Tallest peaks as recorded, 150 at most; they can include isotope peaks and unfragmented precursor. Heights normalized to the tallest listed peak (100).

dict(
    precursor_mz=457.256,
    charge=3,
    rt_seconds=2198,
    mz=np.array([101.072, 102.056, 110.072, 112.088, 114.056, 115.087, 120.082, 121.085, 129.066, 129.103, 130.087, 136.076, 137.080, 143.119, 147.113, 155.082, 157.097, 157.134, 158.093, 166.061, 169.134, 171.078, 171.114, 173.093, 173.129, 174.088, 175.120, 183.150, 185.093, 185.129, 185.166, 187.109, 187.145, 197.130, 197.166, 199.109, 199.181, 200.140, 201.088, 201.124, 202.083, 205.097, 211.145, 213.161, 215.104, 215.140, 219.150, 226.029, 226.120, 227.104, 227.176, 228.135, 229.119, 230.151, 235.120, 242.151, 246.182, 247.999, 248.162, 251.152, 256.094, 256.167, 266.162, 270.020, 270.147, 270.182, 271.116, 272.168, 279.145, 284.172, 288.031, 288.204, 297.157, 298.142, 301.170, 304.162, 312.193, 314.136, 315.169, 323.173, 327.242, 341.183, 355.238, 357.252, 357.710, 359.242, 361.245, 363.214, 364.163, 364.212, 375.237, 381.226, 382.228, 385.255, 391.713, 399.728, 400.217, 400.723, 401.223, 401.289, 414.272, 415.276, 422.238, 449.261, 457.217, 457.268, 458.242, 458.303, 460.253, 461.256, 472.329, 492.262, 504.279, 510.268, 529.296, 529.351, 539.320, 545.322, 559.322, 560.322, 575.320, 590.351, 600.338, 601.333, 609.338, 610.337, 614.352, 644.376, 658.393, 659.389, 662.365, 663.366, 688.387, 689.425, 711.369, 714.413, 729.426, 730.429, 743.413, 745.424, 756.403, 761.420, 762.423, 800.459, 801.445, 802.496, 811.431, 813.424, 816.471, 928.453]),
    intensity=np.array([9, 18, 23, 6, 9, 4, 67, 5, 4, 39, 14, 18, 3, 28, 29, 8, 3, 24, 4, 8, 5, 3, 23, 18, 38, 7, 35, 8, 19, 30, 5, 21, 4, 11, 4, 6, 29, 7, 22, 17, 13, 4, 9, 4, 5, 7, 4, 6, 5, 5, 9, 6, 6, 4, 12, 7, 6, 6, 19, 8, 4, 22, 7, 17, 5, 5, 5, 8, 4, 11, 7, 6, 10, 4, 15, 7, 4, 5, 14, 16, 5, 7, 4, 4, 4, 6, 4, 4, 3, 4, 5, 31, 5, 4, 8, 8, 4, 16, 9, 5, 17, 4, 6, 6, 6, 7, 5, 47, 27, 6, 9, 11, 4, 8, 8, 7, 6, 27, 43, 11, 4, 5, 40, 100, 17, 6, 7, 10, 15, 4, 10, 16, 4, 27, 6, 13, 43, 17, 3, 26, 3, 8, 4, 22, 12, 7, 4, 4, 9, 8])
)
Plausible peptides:
#1 KLTVN[Deamidated]GFVEPHK [90%]
Mods: deamidation on N5
Molecular formula: C63H100N16O18
Backbone bonds with an ion: 8 of 11
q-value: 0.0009
Protein match: Importin-11 (IPO11, Q9UI26)
Protein's organism: Homo sapiens
Precursor neutral mass: 1368.746 Da
Ions assigned: E immonium at 102.056 | H immonium at 110.072 | F immonium at 120.082 | F immonium M+1 at 121.085 | y1-H2O at 129.103 | y1-NH3 at 130.087 | y1 at 147.113 | y2-H2O at 266.162 | y2 at 284.172 | y3-H2O at 363.214 | y3 at 381.226 | y3 M+1 at 382.228 | b8-NH3++ at 422.238 | y4-H2O at 492.262 | y4 at 510.268 | b5-H2O at 539.320 | y5 at 609.338 | y5 M+1 at 610.337 | b6 at 614.352 | b7-H2O at 743.413 | y6 at 756.403 | b7 at 761.420 | b7 M+1 at 762.423 | y7 at 813.424 | y8 at 928.453

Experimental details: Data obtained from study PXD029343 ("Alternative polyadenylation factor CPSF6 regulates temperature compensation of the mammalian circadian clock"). organism=Homo sapiens. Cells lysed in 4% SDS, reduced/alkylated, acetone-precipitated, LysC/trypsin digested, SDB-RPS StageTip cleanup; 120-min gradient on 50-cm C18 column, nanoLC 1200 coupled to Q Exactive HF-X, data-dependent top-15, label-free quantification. Enzyme used for proteolysis: trypsin. Tandem mass spectra were obtained by HCD.